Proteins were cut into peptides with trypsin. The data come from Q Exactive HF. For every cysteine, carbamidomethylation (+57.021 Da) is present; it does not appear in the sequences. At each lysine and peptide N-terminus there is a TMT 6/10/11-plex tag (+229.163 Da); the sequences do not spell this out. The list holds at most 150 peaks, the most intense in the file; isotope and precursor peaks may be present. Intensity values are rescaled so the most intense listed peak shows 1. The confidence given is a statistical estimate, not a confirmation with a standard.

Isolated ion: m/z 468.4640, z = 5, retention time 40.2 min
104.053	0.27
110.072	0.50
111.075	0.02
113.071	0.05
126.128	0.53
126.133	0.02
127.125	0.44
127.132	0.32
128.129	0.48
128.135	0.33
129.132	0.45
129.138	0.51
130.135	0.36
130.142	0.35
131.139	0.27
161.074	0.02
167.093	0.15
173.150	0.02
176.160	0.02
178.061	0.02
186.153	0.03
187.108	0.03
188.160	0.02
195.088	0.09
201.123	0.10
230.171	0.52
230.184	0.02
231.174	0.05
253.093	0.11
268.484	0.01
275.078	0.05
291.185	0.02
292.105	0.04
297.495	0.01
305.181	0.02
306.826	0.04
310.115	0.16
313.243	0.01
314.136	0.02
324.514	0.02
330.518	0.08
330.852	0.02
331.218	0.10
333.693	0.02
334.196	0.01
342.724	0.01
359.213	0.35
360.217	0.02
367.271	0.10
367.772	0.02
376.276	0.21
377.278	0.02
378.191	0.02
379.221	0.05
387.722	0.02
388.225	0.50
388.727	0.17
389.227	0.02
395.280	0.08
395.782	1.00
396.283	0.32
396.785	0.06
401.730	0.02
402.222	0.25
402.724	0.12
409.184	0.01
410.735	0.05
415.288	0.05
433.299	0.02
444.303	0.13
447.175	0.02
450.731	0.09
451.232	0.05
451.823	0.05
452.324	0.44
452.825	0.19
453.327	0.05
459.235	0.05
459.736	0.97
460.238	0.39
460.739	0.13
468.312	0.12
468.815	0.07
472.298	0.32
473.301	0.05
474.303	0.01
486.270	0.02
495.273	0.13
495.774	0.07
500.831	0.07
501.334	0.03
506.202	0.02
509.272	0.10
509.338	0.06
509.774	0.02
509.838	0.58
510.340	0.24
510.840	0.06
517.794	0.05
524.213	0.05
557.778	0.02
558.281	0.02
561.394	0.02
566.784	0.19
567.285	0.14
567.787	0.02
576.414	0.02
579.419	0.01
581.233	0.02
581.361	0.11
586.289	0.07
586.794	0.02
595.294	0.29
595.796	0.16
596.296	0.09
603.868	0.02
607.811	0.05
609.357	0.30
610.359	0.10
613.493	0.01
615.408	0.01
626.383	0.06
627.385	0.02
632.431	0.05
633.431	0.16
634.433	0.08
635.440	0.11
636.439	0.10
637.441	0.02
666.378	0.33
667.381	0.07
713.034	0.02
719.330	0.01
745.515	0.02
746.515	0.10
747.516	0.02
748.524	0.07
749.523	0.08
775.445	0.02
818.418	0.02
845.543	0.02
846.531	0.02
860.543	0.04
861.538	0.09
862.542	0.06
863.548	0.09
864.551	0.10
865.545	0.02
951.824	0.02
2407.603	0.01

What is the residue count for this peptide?
The peptide is 15 residues long.

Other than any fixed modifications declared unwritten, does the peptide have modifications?
Nope.

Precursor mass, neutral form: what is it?
Subtract 1.00728 from the m/z and multiply the result by 5: 2337.284 Da.

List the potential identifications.
EIHGHDVDGMDLGKK 0.99

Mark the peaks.
* 395.782 = y3 2+
* 459.736 = b6 2+
* 509.838 = y5 2+
* 126.128 = reporter ion
* 230.171 = whole tag
* 129.138 = reporter ion
* 110.072 = Imm-H
* 128.129 = reporter ion
* 129.132 = reporter ion
* 452.324 = y4 2+
* 127.125 = reporter ion
* 460.238 = b6 2+ isotope
* 130.135 = reporter ion
* 130.142 = reporter ion
* 359.213 = b1
* 666.378 = b4
* 128.135 = reporter ion
* 127.132 = reporter ion
* 472.298 = b2
* 396.283 = y3 2+ isotope
* 609.357 = b3
* 595.294 = b9 2+
* 104.053 = Imm-M
* 131.139 = reporter ion
* 402.222 = b5 2+
* 510.340 = y5 2+ isotope
* 376.276 = y1
* 566.784 = b8 2+
* 452.825 = y4 2+ isotope
* 595.796 = b9 2+ isotope
* 310.115 = GHD internal
* 167.093 = HG-CO internal
* 567.285 = b8 2+ isotope
* 444.303 = a2
* 460.739 = b6 2+ 2nd isotope
* 402.724 = b5 2+ isotope
* 581.361 = a3
* 253.093 = HD internal
* 331.218 = a1
* 367.271 = y2 2+
* 610.359 = b3 isotope
* 509.272 = b7 2+
* 450.731 = b6-H2O 2+
* 195.088 = HG internal
* 596.296 = b9 2+ 2nd isotope
* 667.381 = b4 isotope
* 586.289 = b9-H2O 2+
* 500.831 = y5-H2O 2+
* 396.785 = y3 2+ 2nd isotope
* 510.840 = y5 2+ 2nd isotope
* 473.301 = b2 isotope
* 453.327 = y4 2+ 2nd isotope
* 231.174 = whole tag isotope
* 415.288 = GK internal
* 451.232 = b6-H2O 2+ isotope
* 306.826 = b6 3+
* 501.334 = y5-H2O 2+ isotope
* 557.778 = b8-H2O 2+
* 603.868 = y7 2+
* 558.281 = b8-H2O 2+ isotope
* 333.693 = b4 2+
* 447.175 = HGHD internal
* 305.181 = b3 2+
* 377.278 = y1 isotope
* 509.774 = b7 2+ isotope
* 567.787 = b8 2+ 2nd isotope
* 360.217 = b1 isotope
* 111.075 = Imm-H isotope
* 378.191 = b8 3+
* 126.133 = reporter ion
* 367.772 = y2 2+ isotope
* 586.794 = b9-H2O 2+ isotope
* 334.196 = b4 2+ isotope
* 474.303 = b2 2nd isotope
* 409.184 = GHDV internal
* 268.484 = b5 3+

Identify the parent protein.
Myozenin-2 (Myoz2, Q9JJW5), residues 21 to 35.

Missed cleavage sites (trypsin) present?
1 (after K14).